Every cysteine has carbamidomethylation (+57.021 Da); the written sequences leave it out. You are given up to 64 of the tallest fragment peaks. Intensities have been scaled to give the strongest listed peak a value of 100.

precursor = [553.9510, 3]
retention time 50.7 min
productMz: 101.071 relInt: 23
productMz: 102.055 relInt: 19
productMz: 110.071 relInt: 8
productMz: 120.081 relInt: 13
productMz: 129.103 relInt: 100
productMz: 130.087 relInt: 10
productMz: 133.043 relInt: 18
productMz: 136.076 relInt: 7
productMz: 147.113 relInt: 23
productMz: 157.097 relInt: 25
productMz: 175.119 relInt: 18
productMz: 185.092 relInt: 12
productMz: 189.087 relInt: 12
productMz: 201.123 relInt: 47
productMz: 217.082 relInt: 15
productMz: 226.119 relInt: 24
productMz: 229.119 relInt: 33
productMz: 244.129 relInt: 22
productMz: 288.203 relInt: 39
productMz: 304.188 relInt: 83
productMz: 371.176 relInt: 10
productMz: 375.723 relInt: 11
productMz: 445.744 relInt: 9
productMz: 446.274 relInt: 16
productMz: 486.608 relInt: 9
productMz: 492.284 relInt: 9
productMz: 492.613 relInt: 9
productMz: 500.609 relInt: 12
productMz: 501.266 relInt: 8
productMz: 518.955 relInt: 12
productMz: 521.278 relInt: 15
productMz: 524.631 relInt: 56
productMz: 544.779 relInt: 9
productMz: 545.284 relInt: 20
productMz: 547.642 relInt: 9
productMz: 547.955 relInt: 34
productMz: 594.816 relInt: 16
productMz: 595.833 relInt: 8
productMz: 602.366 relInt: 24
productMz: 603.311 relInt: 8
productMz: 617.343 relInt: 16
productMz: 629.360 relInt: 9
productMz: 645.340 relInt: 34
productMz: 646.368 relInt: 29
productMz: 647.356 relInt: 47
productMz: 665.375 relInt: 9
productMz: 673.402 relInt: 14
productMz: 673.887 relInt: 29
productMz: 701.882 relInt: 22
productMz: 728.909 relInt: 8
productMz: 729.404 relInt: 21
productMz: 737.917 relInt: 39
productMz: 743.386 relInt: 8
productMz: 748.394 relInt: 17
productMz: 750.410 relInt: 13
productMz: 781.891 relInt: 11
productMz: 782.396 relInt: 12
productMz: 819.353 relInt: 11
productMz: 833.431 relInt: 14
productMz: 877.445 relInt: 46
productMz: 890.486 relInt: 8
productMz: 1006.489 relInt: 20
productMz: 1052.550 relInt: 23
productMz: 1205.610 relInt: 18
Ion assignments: 147.11 (y1 +K); 545.28 (y9^2+); 594.82 (y10^2+ +V); 645.34 (y11^2+ +T); 701.88 (y12^2+ +L); 750.41 (y13^2+ +P); 500.61 (y13^3+); 371.18 (b3 +CPL); 521.28 (b9^2+); 129.10 (y1-H2O); 130.09 (y1-NH3); 244.13 (y2-H2O); 133.04 (a1); 101.07 (immonium Q); 102.06 (immonium E)
Top hit: CPLTVVQSRN[+0.9840]ELDK 0.80; alternatively CPLTVVQ[+0.9840]SRNELDK 0.15
Neutral mass: 1658.831 Da

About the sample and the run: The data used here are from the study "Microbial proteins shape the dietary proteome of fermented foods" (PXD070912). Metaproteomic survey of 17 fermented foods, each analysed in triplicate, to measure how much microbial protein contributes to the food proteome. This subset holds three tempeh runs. Sample details: material: tempeh; extract: SDS lysate, S-Trap tryptic peptides. Proteins were digested with trypsin. Fragment spectra were generated by HCD and measured on Orbitrap Exploris 480.